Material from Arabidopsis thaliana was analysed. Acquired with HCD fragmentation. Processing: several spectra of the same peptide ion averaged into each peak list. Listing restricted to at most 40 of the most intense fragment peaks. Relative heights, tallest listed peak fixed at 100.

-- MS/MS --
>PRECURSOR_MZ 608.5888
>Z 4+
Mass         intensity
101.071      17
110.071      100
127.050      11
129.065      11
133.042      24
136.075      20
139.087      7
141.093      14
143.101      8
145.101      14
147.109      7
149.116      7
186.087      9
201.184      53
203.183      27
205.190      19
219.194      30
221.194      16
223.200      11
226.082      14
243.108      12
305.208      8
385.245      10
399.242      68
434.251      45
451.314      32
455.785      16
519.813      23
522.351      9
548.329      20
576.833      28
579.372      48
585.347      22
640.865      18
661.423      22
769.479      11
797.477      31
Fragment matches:
- immonium Q, 101.071
- immonium H, 110.071
- internal GA, 129.065
- immonium C(cam), 133.042
- internal QG, 186.087
- internal NQ, 243.108
- intact tag, 305.208
- b4²⁺, 399.242
- b1, 434.251
- y1, 451.314
- b5²⁺, 455.785
- b6²⁺, 519.813
- y2, 522.351
- b7²⁺, 548.329
- b8²⁺, 576.833
- y3, 579.372
- b9²⁺, 640.865
- a4, 769.479
- b4, 797.477
Sequence: [+304.2054]-EILHIQGGQC[+57.0215]GNQIGAK[+304.2054] (confidence 0.99)
Modified residues: an iTRAQ 8-plex tag on the N-terminus, carbamidomethylation on C10 and an iTRAQ 8-plex tag on K17; Monoisotopic mass: 2430.3263 Da; Explained intensity: 63%; Backbone bonds with an ion: 10 of 16; Order not fixed by the main ion series: I2-H4, C10-I14